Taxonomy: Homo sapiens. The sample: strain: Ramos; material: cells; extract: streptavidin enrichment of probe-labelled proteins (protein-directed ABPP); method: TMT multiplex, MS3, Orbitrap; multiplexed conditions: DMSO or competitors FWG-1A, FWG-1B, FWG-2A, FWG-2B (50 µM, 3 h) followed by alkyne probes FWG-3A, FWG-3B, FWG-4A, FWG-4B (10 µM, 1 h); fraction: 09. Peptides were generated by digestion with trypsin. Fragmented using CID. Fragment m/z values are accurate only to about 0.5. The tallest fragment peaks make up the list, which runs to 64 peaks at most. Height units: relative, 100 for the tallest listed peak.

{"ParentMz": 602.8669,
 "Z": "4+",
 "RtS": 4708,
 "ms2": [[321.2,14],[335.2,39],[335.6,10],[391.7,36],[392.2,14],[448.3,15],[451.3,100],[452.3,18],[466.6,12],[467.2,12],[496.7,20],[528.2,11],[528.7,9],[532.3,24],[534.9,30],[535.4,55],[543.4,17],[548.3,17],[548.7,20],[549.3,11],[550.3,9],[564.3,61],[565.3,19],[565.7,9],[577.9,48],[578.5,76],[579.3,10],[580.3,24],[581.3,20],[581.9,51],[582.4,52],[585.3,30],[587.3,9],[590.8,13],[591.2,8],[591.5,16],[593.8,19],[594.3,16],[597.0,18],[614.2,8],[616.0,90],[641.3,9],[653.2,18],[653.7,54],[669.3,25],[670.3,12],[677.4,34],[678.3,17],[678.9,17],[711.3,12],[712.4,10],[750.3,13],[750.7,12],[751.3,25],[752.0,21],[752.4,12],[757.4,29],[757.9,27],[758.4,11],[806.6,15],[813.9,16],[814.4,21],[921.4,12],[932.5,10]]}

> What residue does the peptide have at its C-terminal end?
K, that is, lysine.

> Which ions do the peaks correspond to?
{"y1": 451.3, "b11+++": 616.0, "y2": 564.3, "b12+++": 653.7, "b10+++": 577.9, "b4++": 335.2, "b5++": 391.7, "y3": 677.4, "y7++": 757.4, "b4": 669.3, "b3": 532.3, "y2 isotope": 565.3, "y1 isotope": 452.3, "y3 isotope": 678.3, "y8++": 813.9, "b6++": 448.3, "y4": 806.6, "y5": 921.4, "b4 isotope": 670.3, "b7++": 528.2}

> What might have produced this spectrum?
(+304.21)-GIGHLLC(+57.02)K(+304.21)DELLK(+304.21)
Probability: 99%

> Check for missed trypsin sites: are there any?
1, located after K8.

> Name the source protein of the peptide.
D-glutamate cyclase, mitochondrial (DGLUCY, Q7Z3D6), residues 310 to 322.

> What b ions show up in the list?
b3, b4, b5, b6, b7, b10, b11 and b12.

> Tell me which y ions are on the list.
y1, y2, y3, y4, y5, y7 and y8.